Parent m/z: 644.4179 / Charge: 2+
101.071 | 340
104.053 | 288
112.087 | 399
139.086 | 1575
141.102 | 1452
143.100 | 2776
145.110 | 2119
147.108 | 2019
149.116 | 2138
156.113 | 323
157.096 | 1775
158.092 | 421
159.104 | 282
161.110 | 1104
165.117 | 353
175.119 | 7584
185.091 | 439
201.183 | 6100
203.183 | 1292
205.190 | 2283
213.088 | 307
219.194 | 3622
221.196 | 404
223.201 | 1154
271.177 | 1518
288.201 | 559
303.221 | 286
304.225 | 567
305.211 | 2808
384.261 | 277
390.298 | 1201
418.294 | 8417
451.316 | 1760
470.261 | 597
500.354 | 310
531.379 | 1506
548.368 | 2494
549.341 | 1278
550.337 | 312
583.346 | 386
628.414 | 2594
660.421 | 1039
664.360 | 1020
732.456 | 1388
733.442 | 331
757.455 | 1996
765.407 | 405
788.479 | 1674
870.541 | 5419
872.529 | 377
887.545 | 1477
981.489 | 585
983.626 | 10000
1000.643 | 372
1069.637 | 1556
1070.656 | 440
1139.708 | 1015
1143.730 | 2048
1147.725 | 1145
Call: (+304.21)-LLEQVILR
Conf.: 99%
Calculated mass: 1286.8229 Da | Share of listed intensity explained: 41% | Bond coverage: 7 of 7 | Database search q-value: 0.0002 | Taxon: Acanthochromis polyacanthus
Peak assignments: b1 = 418.29, y1 = 175.12, y7 = 870.54, intact tag = 305.21, y5 = 628.41, y6 = 757.46, b4 = 788.48, y2-NH3 = 271.18, b2 = 531.38, b5 = 887.55, a1 = 390.30, b3 = 660.42, LEQV internal = 470.26, y2 = 288.20, y1-NH3 = 158.09, immonium R-NH3 = 112.09, b6 = 1000.64, immonium Q = 101.07, y4 = 500.35, y3-NH3 = 384.26

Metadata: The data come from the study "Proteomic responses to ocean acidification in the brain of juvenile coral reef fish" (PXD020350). Taxon: Acanthochromis polyacanthus. Sample conditions: material: whole brain; time: juvenile, 5 weeks old; extract: protein, tryptic peptides, SCX fractionated; mixed channels: control and elevated CO2 (short-term, long-term, inter-generational) for sensitive and tolerant parental phenotypes. Digestion enzyme: trypsin. MS/MS acquired on Q Exactive HF.